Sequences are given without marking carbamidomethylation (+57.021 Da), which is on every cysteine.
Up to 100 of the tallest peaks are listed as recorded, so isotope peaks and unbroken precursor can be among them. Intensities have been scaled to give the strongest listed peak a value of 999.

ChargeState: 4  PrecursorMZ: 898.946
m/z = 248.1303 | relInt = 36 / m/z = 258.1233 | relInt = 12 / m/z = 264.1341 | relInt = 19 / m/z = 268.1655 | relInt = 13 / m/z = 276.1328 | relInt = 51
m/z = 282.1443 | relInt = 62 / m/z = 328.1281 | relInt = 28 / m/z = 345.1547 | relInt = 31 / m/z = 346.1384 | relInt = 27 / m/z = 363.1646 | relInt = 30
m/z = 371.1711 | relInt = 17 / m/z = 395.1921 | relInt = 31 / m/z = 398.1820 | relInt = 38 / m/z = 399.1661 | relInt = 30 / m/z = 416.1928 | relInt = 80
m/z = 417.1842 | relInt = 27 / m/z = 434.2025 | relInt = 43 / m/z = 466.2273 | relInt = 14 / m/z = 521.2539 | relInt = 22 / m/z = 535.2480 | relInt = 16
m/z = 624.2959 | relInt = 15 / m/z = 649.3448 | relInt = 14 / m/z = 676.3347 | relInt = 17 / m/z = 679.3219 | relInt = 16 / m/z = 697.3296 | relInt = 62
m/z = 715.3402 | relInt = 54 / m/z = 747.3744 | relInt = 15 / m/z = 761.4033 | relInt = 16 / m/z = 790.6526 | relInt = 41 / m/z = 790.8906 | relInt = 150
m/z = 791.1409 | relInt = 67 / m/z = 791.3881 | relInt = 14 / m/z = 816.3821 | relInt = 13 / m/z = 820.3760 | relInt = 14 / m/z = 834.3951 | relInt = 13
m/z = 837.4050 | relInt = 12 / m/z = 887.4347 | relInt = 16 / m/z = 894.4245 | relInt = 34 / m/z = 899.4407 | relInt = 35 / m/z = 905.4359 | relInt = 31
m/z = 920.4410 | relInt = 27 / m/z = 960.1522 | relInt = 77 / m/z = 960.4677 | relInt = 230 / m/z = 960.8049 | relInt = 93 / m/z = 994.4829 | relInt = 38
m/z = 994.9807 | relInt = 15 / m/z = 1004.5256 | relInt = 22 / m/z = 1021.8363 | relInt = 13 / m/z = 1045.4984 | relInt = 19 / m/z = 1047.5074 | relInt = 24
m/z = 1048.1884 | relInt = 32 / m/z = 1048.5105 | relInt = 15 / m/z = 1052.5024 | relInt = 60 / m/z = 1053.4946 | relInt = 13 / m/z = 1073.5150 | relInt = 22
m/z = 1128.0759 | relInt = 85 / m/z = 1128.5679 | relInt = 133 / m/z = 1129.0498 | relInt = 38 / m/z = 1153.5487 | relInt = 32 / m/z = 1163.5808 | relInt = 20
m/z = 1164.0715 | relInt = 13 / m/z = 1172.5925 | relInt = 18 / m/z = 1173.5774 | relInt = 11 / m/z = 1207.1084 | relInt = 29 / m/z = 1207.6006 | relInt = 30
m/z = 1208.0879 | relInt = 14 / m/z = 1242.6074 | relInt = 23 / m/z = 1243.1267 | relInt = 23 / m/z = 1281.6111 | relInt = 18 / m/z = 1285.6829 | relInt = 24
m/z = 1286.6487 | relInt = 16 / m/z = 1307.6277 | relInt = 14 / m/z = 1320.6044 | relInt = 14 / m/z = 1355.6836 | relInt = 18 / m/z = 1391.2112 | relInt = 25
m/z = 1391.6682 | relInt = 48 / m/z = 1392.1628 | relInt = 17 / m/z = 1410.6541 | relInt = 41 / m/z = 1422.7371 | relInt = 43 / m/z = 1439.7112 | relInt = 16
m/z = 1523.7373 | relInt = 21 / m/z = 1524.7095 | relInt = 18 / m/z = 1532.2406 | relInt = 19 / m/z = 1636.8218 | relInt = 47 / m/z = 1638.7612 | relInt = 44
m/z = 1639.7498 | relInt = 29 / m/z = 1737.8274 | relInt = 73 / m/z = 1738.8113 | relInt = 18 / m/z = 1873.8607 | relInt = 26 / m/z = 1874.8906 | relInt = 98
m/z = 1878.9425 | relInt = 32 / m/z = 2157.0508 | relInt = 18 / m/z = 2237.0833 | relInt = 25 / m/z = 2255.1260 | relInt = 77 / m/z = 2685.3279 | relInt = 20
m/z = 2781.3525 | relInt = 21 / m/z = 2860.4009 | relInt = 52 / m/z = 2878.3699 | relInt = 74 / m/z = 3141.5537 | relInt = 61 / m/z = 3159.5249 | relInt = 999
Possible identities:
- QFSAPPSPPAEASAPAVIHVDIEQTGTGGMKGTSEK (99%)
Modifications: none; Formula: C155H246N42O54S; Theoretical neutral mass: 3591.7515 Da; Share of listed intensity explained: 63%; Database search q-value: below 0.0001; From protein: Lccl domain-containing protein (SMACR_05177, A0A8S8ZSJ7); Residues: 54-89; Taxon: Sordaria macrospora
Fragment assignments:
| m/z | ion |
|---|---|
| 258.1233 | b2-H2O |
| 264.1341 | int. PPS-H2O |
| 268.1655 | int. PAV |
| 276.1328 | b2 |
| 282.1443 | int. PPS |
| 345.1547 | b3-H2O |
| 346.1384 | b3-NH3 |
| 363.1646 | b3 |
| 395.1921 | int. PPAE |
| 416.1928 | b4-H2O |
| 417.1842 | b4-NH3 |
| 434.2025 | b4 |
| 466.2273 | int. PPAEA |
| 521.2539 | y5 |
| 649.3448 | y6 |
| 697.3296 | b7-H2O |
| 715.3402 | b7 |
| 820.3760 | y8-NH3 |
| 837.4050 | y8 |
| 894.4245 | y9 |
| 960.1522 | y29³⁺ |
| 994.4829 | y19²⁺ |
| 994.9807 | y19²⁺ M+1 |
| 1052.5024 | y11 |
| 1128.0759 | y22²⁺ |
| 1128.5679 | y22²⁺ M+1 |
| 1153.5487 | y12 |
| 1163.5808 | y23²⁺ |
| 1207.1084 | y24²⁺ |
| 1207.6006 | y24²⁺ M+1 |
| 1242.6074 | y25²⁺ |
| 1281.6111 | y13 |
| 1320.6044 | b14-H2O |
| 1391.2112 | y28²⁺ |
| 1410.6541 | y14 |
| 1439.7112 | y29²⁺ |
| 1523.7373 | y15 |
| 1638.7612 | y16 |
| 1737.8274 | y17 |
| 1874.8906 | y18 |
| 2237.0833 | y22-H2O |
| 2255.1260 | y22 |
| 2781.3525 | y28 |
| 2860.4009 | y29-H2O |
| 2878.3699 | y29 |
| 3141.5537 | y32-H2O |
| 3159.5249 | y32 |

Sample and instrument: Source species: Sordaria macrospora. Sample details: strain: R19027 (wild type); genotype: wild type; genome: PRJNA391581; material: mycelium; time: 7 days; medium: BMM liquid medium; method: trypsin digestion, pH 8. The peptides come from proteins digested with trypsin.